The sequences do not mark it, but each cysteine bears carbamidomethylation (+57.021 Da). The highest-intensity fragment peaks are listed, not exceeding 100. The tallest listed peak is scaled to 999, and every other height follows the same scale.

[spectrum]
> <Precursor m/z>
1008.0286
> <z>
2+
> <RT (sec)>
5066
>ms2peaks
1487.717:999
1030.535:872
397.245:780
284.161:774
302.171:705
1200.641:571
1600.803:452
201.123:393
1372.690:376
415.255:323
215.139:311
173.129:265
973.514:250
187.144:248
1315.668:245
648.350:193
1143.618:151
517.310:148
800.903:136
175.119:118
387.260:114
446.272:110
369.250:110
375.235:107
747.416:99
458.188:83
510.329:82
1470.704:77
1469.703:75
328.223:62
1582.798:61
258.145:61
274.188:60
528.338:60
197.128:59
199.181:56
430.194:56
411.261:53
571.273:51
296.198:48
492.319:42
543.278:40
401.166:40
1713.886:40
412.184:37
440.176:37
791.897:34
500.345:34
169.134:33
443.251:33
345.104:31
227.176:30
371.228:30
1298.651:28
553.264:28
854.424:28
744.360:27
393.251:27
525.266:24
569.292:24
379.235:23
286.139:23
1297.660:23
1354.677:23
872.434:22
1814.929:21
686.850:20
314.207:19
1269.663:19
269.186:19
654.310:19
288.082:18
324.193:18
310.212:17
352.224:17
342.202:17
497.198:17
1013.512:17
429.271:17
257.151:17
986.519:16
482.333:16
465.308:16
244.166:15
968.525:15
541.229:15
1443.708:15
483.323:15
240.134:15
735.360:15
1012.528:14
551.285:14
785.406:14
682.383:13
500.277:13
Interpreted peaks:
175.12 → y1 +R
274.19 → y2 +V
375.24 → y3 +T
446.27 → y4 +A
517.31 → y5 +A
648.35 → y6 +M
747.42 → y7 +V
973.51 → y9 +PE
1030.54 → y10 +G
1143.62 → y11 +I
1200.64 → y12 +G
1315.67 → y13 +D
1372.69 → y14 +G
686.85 → y14 2+
1487.72 → y15 +N(deam)
744.36 → y15 2+
1600.80 → y16 +I
800.90 → y16 2+
1713.89 → y17 +I
1814.93 → y18 +T
201.12 → b2 +TV
302.17 → b3 +T
415.26 → b4 +I
528.34 → b5 +I
872.43 → b9
1012.53 → y10-H2O
1013.51 → y10-NH3
1297.66 → y13-H2O
1298.65 → y13-NH3
1354.68 → y14-H2O
1469.70 → y15-H2O
735.36 → y15-H2O 2+
1582.80 → y16-H2O
791.90 → y16-H2O 2+
284.16 → b3-H2O
397.25 → b4-H2O
510.33 → b5-H2O
682.38 → b7-H2O
854.42 → b9-H2O
173.13 → a2
387.26 → a4
500.35 → a5
187.14 → internal TI-CO
197.13 → internal TI-H2O
199.18 → internal II-CO
215.14 → internal TI
227.18 → internal II
286.14 → internal IN(deam)G
288.08 → internal N(deam)GD
296.20 → internal VTI-H2O
310.21 → internal TII-H2O
314.21 → internal VTI
328.22 → internal TII
342.20 → internal IIN(deam)
345.10 → internal N(deam)GDG
401.17 → internal IN(deam)GD
443.25 → internal TIIN(deam)
1470.70 → y15-H2O M+1
Match: TVTIIN(deam)GDGIGPEVMAATVR
Confidence: secure
Runners-up: none close
Modifications: deamidation on N6
Molecular formula: C86H147N23O30S
Monoisotopic mass: 2014.0405 Da
Error: +1.1 ppm
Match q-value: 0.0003
Species: Myxococcus xanthus
Observed mass: 2014.043 Da
Order taken from the database: T1-V2, P12-E13

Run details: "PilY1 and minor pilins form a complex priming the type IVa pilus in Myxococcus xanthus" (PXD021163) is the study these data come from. The origin of the sample is Myxococcus xanthus DK 1622. The sample: strain: DK1622 derivative. The protein sample was treated with trypsin for digestion. Acquisition instrument: Q Exactive.